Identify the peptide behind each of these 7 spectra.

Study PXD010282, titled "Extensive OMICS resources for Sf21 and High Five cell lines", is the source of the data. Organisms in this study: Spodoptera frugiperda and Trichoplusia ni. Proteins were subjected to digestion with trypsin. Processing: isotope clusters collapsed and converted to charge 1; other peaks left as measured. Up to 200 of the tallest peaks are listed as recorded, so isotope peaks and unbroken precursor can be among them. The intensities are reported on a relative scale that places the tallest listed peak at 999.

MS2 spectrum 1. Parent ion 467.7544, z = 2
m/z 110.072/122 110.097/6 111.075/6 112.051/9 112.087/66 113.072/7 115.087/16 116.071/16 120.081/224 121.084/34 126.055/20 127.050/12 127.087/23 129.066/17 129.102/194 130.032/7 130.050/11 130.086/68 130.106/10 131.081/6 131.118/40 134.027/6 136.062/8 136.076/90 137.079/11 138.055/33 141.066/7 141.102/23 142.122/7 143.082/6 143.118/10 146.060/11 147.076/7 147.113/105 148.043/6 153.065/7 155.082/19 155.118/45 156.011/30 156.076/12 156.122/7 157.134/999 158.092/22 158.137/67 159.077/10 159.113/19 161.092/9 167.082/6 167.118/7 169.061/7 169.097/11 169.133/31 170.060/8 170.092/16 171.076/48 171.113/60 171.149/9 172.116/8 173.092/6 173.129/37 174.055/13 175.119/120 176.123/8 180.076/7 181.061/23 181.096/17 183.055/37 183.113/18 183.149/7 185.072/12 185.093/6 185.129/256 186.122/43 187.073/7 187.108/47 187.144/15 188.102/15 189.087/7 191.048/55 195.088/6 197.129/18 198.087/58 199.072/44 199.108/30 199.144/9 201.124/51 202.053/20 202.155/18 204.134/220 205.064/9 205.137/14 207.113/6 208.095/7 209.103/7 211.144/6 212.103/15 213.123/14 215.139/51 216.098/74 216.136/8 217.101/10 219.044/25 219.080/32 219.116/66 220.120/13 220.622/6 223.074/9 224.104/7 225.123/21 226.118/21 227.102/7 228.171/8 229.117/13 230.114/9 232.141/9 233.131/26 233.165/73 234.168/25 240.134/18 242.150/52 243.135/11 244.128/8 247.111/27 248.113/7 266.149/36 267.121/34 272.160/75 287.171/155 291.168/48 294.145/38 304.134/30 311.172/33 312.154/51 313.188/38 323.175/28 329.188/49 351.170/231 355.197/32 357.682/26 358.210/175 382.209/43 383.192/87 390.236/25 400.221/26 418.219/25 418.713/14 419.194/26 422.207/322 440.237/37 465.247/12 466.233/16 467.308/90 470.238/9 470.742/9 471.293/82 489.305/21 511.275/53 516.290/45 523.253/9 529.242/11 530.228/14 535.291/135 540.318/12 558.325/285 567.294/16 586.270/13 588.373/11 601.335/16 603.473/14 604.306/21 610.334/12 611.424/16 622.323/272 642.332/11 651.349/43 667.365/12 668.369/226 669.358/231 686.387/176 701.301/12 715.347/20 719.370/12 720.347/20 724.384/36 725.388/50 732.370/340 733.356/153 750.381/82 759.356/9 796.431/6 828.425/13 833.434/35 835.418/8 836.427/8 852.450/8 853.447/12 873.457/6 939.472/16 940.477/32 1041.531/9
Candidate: ALQSLAM[+15.9949]GK - 0.99
Labelled peaks: 129.102: y1-H2O; 130.086: y1-NH3; 147.113: y1; 157.134: a2; 158.137: a2 13C; 167.118: b2-H2O; 173.129: int. SL-CO; 183.113: int. SL-H2O; 185.129: b2; 186.122: y2-H2O; 187.108: y2-NH3; 188.102: int. QS-CO; 198.087: int. QS-H2O; 201.124: int. SL; 204.134: y2; 205.064: int. M[+15.9949]G; 205.137: y2 13C; 216.098: int. QS; 217.101: int. QS 13C; 219.080: int. AM[+15.9949]; 242.150: int. LQ; 272.160: int. SLA; 287.171: y3-CH4SO; 313.188: b3; 351.170: y3; 358.210: y4-CH4SO; 382.209: b4-H2O; 383.192: b4-NH3; 400.221: b4; 419.194: int. SLAM[+15.9949]; 422.207: y4; 471.293: y5-CH4SO; 535.291: y5; 558.325: y6-CH4SO; 622.323: y6; 686.387: y7-CH4SO; 732.370: y7-H2O; 733.356: y7-NH3; 750.381: y7

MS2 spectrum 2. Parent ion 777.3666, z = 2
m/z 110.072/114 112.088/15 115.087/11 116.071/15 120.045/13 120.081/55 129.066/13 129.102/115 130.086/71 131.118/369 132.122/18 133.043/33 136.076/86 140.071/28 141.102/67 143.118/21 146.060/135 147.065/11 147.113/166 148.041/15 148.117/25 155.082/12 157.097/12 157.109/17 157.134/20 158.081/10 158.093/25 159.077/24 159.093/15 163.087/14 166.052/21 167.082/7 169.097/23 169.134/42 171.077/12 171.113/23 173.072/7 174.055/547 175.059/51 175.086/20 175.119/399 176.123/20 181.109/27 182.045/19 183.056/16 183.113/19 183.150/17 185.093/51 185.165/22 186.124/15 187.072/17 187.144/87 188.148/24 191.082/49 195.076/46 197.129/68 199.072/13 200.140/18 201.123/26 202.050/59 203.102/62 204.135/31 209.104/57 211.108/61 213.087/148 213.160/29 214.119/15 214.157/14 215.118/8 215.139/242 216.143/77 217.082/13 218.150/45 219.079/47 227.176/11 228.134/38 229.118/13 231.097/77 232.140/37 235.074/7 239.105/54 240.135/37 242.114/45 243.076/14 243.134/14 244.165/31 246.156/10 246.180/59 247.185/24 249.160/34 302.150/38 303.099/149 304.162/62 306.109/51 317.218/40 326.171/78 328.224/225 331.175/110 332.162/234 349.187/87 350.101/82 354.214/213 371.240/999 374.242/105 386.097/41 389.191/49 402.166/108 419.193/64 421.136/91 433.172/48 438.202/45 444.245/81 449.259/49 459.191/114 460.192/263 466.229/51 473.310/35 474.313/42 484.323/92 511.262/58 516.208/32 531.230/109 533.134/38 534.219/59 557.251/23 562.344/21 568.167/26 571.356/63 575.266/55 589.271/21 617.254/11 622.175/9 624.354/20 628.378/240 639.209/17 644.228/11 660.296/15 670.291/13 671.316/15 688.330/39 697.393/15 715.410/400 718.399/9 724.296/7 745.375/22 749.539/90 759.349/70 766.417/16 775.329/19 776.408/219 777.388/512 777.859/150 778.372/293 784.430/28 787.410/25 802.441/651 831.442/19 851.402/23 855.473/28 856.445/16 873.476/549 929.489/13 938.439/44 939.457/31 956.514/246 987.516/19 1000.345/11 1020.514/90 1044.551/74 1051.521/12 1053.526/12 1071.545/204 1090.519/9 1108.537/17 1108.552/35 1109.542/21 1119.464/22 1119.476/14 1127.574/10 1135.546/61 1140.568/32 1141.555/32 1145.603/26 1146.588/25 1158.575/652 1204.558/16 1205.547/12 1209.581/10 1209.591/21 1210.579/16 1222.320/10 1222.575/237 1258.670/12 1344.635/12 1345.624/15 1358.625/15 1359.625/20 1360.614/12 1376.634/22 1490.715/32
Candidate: LW[+31.9898]SDM[+15.9949]ASSGSIPVR - 0.90
Labelled peaks: 112.088: Imm-R-NH3; 157.109: y1-H2O; 158.093: y1-NH3; 159.093: Imm-W; 175.119: y1; 176.123: y1 13C; 304.162: a2; 306.109: int. M[+15.9949]AS; 332.162: b2; 350.101: int. SDM[+15.9949]; 354.214: y3-NH3; 371.240: y3; 419.193: b3; 421.136: int. W[+31.9898]SD; 484.323: y4; 516.208: b4-H2O; 534.219: b4; 568.167: int. W[+31.9898]SDM[+15.9949]; 571.356: y5; 617.254: b5-CH4SO; 628.378: y6; 697.393: y7-H2O; 715.410: y7; 775.329: b7-CH4SO; 784.430: y8-H2O; 802.441: y8; 855.473: y9-H2O; 856.445: y9-NH3; 873.476: y9; 956.514: y10-CH4SO; 1020.514: y10; 1071.545: y11-CH4SO; 1135.546: y11; 1158.575: y12-CH4SO; 1204.558: y12-H2O; 1205.547: y12-NH3; 1222.575: y12

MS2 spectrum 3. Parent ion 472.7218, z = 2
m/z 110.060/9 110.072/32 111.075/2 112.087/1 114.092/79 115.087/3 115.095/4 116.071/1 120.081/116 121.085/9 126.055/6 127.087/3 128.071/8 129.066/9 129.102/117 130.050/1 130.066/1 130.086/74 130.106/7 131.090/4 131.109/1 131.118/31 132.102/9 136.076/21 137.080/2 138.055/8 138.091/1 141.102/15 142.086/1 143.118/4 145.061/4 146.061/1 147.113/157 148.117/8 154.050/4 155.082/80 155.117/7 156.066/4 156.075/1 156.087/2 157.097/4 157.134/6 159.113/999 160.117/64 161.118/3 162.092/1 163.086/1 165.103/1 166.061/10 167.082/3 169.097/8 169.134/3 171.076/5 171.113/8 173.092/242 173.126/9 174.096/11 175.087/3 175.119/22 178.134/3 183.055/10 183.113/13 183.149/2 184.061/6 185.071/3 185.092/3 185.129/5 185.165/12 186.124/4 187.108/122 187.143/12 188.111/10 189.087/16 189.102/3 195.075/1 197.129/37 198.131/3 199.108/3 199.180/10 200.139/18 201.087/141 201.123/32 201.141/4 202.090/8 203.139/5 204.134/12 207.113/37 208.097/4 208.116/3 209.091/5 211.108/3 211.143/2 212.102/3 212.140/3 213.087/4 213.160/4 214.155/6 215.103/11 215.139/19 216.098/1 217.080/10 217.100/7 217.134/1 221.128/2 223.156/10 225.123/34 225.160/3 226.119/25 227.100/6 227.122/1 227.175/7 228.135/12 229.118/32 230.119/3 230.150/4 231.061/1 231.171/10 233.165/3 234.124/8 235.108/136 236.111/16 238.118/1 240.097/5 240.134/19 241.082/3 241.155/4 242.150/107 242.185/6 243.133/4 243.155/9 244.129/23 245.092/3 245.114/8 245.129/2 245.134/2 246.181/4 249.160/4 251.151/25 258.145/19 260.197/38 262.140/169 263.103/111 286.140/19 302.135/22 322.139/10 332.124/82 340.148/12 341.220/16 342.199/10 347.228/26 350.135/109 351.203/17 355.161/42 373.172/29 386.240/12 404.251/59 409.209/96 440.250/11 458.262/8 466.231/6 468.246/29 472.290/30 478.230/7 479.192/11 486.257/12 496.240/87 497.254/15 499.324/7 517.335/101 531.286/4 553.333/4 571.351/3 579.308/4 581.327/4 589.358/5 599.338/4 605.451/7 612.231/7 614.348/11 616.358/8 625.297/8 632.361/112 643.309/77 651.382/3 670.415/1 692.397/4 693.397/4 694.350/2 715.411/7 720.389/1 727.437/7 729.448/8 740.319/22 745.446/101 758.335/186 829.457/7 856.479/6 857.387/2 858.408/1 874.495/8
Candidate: SVDFSFDK - 0.99
Labelled peaks: 120.081: Imm-F; 121.085: Imm-F 13C; 129.102: y1-H2O; 130.086: y1-NH3; 131.090: y1-NH3 13C; 147.113: y1; 148.117: y1 13C; 159.113: a2; 160.117: a2 13C; 161.118: a2 13C2; 169.097: b2-H2O; 187.108: b2; 188.111: b2 13C; 207.113: int. FS-CO; 208.116: int. FS-CO 13C; 215.103: int. VD; 235.108: int. FS; 236.111: int. FS 13C; 244.129: y2-H2O; 245.114: y2-NH3; 262.140: y2; 263.103: int. DF; 302.135: b3; 332.124: int. DFS-H2O; 350.135: int. DFS; 409.209: y3; 478.230: y4-H2O; 496.240: y4; 625.297: y5-H2O; 643.309: y5; 740.319: y6-H2O; 758.335: y6

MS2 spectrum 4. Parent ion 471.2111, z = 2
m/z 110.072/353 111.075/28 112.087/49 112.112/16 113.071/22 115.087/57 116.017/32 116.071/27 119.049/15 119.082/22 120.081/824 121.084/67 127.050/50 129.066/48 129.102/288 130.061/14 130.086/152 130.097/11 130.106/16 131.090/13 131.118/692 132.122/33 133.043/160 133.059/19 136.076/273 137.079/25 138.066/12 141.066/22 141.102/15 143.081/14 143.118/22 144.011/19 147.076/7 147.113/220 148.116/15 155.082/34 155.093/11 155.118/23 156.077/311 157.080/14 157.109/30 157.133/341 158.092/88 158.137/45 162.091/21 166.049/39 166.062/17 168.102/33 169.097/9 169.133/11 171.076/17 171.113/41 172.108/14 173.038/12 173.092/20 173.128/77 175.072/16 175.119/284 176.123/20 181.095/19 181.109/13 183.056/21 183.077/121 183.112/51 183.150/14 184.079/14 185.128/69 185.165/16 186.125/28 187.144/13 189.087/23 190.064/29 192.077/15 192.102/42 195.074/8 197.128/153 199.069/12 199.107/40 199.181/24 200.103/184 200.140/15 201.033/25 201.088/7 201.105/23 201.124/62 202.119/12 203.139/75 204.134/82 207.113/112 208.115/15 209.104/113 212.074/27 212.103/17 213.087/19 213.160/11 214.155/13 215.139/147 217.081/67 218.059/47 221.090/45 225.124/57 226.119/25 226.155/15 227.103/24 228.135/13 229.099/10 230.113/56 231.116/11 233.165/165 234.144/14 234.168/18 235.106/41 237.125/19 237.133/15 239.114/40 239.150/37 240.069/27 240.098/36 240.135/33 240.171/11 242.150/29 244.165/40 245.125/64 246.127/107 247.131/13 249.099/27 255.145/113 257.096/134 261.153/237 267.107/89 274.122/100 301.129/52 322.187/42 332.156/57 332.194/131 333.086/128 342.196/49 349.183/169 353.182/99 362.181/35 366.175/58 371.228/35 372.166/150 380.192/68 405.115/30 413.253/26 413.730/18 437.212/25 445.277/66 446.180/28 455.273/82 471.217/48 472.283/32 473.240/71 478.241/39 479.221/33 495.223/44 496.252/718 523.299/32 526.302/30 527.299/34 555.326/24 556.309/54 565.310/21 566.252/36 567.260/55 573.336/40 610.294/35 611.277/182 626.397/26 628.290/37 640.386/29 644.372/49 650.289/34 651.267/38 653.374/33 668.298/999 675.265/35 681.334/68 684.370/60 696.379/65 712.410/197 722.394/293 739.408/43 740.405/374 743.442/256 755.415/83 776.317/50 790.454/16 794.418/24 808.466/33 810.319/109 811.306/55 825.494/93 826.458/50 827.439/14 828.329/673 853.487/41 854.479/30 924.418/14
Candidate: LC[+57.0215]GDFSSR - 0.99
Labelled peaks: 112.087: Imm-R-NH3; 120.081: Imm-F; 121.084: Imm-F 13C; 133.043: Imm-C(cam); 157.109: y1-H2O; 158.092: y1-NH3; 175.119: y1; 176.123: y1 13C; 245.125: y2-NH3; 246.127: a2; 247.131: a2 13C; 274.122: b2; 332.156: y3-NH3; 333.086: int. C[+57.0215]GD; 349.183: y3; 478.241: y4-H2O; 479.221: y4-NH3; 496.252: y4; 611.277: y5; 650.289: y6-H2O; 651.267: y6-NH3; 668.298: y6; 810.319: y7-H2O; 811.306: y7-NH3; 828.329: y7

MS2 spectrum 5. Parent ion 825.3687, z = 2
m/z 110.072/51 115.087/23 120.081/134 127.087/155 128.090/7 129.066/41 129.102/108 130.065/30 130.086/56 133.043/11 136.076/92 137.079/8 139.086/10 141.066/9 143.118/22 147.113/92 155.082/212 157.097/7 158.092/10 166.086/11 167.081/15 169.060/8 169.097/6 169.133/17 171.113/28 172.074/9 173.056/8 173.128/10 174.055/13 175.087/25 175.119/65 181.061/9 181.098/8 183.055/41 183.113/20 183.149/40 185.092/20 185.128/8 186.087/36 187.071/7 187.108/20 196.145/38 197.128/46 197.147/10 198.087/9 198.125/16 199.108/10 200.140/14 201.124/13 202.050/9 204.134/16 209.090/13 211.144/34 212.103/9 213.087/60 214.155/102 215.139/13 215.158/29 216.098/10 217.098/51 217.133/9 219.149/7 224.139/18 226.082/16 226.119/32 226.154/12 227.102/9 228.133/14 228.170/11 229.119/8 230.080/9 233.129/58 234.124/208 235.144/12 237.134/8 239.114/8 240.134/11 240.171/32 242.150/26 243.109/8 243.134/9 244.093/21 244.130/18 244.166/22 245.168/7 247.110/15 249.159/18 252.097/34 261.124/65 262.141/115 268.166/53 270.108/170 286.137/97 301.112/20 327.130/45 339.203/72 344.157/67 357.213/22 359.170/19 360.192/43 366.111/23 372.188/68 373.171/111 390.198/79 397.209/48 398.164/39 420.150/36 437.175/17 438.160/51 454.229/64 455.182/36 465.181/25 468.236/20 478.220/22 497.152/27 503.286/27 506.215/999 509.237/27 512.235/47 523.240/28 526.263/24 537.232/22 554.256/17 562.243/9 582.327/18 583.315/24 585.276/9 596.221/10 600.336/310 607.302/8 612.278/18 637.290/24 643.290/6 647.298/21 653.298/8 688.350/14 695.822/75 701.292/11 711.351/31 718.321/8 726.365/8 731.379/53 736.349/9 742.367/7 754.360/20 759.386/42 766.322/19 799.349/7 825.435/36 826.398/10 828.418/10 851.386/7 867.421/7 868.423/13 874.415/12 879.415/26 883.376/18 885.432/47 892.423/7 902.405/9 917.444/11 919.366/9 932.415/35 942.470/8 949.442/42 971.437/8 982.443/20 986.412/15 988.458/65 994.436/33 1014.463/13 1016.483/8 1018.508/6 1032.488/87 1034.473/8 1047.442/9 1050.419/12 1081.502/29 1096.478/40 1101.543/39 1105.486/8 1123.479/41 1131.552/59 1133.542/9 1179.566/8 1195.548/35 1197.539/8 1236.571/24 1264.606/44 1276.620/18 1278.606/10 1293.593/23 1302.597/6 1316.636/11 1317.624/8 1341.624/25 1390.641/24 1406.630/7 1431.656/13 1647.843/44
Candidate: GPDGQVM[+15.9949]W[+31.9898]MPLQDK - 0.90
Labelled peaks: 127.087: a2; 128.090: a2 13C; 129.102: y1-H2O; 130.086: y1-NH3; 147.113: y1; 155.082: b2; 244.130: y2-H2O; 252.097: b3-H2O; 262.141: y2; 270.108: b3; 301.112: int. DGQ; 327.130: b4; 339.203: int. PLQ; 372.188: y3-H2O; 373.171: y3-NH3; 390.198: y3; 398.164: int. PDGQ; 437.175: b5-H2O; 438.160: b5-NH3; 454.229: int. PLQD; 465.181: int. VM[+15.9949]W[+31.9898]; 497.152: int. M[+15.9949]W[+31.9898]M; 503.286: y4; 526.263: a6; 537.232: b6-NH3; 554.256: b6; 582.327: y5-H2O; 583.315: y5-NH3; 596.221: int. VM[+15.9949]W[+31.9898]M; 600.336: y5; 637.290: b7-CH4SO; 653.298: y10-H2O²⁺; 701.292: b7; 731.379: y6; 919.366: b8; 932.415: y7-NH3; 949.442: y7; 1032.488: y8-CH4SO; 1096.478: y8; 1131.552: y9-CH4SO; 1195.548: y9; 1316.636: y11-CH4SO; 1431.656: y12-CH4SO

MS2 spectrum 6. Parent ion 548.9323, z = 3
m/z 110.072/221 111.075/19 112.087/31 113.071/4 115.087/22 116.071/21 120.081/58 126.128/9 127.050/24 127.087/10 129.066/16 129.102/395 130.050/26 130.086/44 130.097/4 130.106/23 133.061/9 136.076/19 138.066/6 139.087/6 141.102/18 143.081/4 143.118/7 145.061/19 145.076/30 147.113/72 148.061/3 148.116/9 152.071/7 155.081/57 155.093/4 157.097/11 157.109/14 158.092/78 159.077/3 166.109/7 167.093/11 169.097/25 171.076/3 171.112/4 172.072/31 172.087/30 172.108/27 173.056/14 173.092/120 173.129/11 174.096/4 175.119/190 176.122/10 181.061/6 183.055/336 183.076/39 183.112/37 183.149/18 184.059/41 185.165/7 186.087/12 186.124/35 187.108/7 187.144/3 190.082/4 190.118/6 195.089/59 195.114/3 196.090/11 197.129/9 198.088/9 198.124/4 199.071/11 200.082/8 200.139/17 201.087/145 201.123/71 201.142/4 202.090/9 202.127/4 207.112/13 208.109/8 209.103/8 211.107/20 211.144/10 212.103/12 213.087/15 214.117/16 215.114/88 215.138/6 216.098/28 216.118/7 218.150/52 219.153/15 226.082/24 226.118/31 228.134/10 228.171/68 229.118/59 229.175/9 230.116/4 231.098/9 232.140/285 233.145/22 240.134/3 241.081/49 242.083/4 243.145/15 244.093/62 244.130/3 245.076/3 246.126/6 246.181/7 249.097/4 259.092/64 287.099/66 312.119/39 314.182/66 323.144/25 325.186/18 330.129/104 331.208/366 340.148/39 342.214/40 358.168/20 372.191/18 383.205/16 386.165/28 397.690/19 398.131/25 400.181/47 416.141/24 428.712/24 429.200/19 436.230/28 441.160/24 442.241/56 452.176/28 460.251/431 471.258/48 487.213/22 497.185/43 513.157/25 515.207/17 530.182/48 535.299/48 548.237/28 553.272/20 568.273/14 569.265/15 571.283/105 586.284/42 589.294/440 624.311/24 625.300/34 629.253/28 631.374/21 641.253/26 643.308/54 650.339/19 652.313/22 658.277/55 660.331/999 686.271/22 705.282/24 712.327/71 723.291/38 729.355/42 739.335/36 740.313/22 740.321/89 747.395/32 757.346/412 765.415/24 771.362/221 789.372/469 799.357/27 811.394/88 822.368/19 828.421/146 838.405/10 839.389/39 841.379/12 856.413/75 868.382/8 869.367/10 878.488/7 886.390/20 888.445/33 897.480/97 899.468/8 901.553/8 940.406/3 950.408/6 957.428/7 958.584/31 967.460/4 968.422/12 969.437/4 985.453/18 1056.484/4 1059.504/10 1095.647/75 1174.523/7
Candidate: VKNEN[+0.9840]GNVEAEEVGR - 0.98
Labelled peaks: 112.087: Imm-R-NH3; 129.102: int. VG-CO; 145.061: int. N[+0.9840]G-CO; 157.097: int. VG; 157.109: y1-H2O; 158.092: y1-NH3; 166.109: y3²⁺; 172.072: int. GN; 173.056: int. N[+0.9840]G; 173.092: int. EA-CO; 174.096: int. EA-CO 13C; 175.119: y1; 176.122: y1 13C; 183.076: int. EA-H2O; 186.124: int. NV-CO; 201.087: int. EA; 201.123: int. VE-CO; 202.090: int. EA 13C; 202.127: int. VE-CO 13C; 211.107: int. VE-H2O; 211.144: b2-NH3; 214.117: int. NV; 215.114: y2-NH3; 216.098: int. NE-CO; 216.118: y2-NH3 13C; 226.082: int. NE-H2O; 228.171: b2; 229.118: int. VE; 229.175: b2 13C; 231.098: int. EE-CO; 232.140: y2; 233.145: y2 13C; 241.081: int. EE-H2O; 242.083: int. EE-H2O 13C; 243.145: int. KN; 244.093: int. NE; 245.076: int. EN[+0.9840]; 259.092: int. EE; 287.099: int. N[+0.9840]GN; 312.119: int. EAE-H2O; 314.182: y3-NH3; 325.186: b3-NH3; 330.129: int. EAE; 331.208: y3; 342.214: b3; 372.191: int. KNE; 386.165: int. N[+0.9840]GNV; 400.181: int. GNVE; 416.141: int. NEN[+0.9840]G; 428.712: b8²⁺; 429.200: int. VEAE; 442.241: y4-H2O; 460.251: y4; 471.258: b4; 487.213: int. KNEN[+0.9840]; 568.273: b5-H2O; 571.283: y5-H2O; 586.284: b5; 589.294: y5; 625.300: b6-H2O; 643.308: b6; 660.331: y6; 729.355: a7; 739.335: b7-H2O; 740.321: b7-NH3; 757.346: b7; 771.362: y7-H2O; 789.372: y7; 828.421: a8; 838.405: b8-H2O; 839.389: b8-NH3; 856.413: b8; 888.445: y8; 968.422: b9-NH3; 985.453: b9; 1059.504: y10; 1174.523: y11

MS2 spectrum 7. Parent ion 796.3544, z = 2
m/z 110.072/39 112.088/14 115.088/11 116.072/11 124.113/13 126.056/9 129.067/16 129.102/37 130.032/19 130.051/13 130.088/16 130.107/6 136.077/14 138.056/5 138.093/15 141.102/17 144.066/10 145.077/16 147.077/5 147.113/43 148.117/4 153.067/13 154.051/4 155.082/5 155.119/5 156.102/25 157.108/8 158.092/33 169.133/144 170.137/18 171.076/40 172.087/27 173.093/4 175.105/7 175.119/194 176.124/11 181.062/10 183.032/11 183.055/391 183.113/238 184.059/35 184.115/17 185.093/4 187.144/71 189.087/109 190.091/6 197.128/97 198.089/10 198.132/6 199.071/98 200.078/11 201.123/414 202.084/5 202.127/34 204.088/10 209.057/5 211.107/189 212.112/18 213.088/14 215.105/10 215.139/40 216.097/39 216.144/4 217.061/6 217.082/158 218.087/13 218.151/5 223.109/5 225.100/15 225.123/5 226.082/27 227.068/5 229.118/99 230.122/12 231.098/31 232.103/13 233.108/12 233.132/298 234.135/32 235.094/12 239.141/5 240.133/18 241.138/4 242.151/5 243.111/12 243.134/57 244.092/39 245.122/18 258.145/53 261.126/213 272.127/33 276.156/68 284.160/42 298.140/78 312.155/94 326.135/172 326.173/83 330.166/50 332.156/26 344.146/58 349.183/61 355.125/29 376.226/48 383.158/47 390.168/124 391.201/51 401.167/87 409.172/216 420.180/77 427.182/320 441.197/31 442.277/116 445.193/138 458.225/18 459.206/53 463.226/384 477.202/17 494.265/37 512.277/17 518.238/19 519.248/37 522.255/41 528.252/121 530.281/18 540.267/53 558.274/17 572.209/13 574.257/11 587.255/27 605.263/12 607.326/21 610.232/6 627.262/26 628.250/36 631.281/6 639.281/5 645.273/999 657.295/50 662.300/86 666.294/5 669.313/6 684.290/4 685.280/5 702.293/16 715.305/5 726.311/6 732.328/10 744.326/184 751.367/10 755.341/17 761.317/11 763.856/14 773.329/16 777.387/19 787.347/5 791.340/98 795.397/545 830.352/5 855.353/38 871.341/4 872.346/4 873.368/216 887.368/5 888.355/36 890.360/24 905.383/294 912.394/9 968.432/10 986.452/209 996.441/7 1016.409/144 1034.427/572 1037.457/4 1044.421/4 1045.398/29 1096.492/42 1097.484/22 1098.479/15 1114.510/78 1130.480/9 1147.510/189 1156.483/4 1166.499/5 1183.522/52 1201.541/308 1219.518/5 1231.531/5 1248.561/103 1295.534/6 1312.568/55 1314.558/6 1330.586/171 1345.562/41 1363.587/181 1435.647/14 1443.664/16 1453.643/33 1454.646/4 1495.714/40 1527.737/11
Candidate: M[+15.9949]LESQLESEHSER via the M+1 peak - 0.90
Labelled peaks: 110.072: Imm-H; 112.088: Imm-R-NH3; 157.108: y1-H2O; 158.092: y1-NH3; 175.119: y1; 176.124: y1 13C; 197.128: b2-CH4SO; 198.132: b2-CH4SO 13C; 233.132: a2; 234.135: a2 13C; 261.126: b2; 312.155: int. LES-H2O; 326.173: b3-CH4SO; 330.166: int. LES; 390.168: b3; 458.225: int. LESQ; 459.206: int. LESE; 477.202: b4; 528.252: y4; 587.255: b5-H2O; 605.263: b5; 639.281: y5-H2O; 657.295: y5; 726.311: y6-H2O; 744.326: y6; 763.856: precursor-CH4SO²⁺; 787.347: precursor-NH3²⁺; 830.352: b7-NH3; 855.353: y7-H2O; 873.368: y7; 986.452: y8; 1096.492: y9-H2O; 1114.510: y9; 1201.541: y10; 1312.568: y11-H2O; 1330.586: y11; 1443.664: y12